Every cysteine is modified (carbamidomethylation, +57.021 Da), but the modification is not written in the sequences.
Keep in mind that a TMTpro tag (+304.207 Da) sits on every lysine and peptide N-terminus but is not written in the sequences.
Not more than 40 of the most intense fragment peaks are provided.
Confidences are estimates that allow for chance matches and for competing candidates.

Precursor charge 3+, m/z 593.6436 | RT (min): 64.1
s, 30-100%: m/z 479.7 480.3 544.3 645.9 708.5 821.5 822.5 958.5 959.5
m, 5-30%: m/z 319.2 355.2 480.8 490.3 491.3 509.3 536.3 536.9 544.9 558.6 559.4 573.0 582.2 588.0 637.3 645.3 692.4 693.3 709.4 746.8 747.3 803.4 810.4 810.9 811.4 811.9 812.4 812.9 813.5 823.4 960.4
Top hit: GFQAIHESDMALR [99%]
PTMs: only the fixed ones; Mass error: -0.9 ppm; Bond coverage: 6 of 12; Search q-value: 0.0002; Observed mass: 1777.909 Da; Order taken from the database: G1-F2, H6-E7, S8-D9, M10-R13
Interpreted peaks:
* 479.7 = y8²⁺ or b6²⁺
* 490.3 = y4
* 509.3 = b2
* 536.3 = y9²⁺
* 544.3 = b7²⁺
* 637.3 = b3
* 645.3 = b9²⁺
* 692.4 = y6
* 708.5 = b4
* 821.5 = b5
* 958.5 = y8

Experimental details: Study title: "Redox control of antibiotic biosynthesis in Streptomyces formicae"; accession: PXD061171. Sample from Streptomyces formicae. Sample conditions: material: whole-cell biomass; medium: SFM agar; time: 5 days growth. Protease for the digest: trypsin. Spectra were acquired by CID fragmentation; the instrument was Orbitrap Eclipse. MS2 resolution: low (0.5 m/z tolerance).